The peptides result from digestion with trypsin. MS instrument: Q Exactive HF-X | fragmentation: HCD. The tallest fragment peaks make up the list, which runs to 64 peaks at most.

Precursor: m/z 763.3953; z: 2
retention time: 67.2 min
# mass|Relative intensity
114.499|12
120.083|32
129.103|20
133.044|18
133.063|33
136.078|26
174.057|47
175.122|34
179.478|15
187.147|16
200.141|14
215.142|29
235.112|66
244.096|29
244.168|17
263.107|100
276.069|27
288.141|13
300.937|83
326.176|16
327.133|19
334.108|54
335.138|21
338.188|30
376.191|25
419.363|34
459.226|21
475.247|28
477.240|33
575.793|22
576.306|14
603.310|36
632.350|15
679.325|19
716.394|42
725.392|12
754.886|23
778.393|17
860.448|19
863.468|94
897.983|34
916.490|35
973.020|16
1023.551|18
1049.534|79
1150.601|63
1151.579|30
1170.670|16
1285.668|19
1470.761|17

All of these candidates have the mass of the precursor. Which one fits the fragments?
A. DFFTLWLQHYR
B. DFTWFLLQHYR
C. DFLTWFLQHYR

DFLTWFLQHYR, option C.

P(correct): 99%
Fragment matches:
263.107	b2
863.468	y6
1049.534	y7
235.112	a2
1150.601	y8
716.394	y5
603.310	y4
175.122	y1
477.240	b4
120.083	immonium F
338.188	y2
215.142	int LT
475.247	y3
136.078	immonium Y
376.191	b3
754.886	parent-NH3^2+
575.793	y8^2+
459.226	b4-H2O
187.147	int LT-CO
632.350	y9^2+
288.141	int TW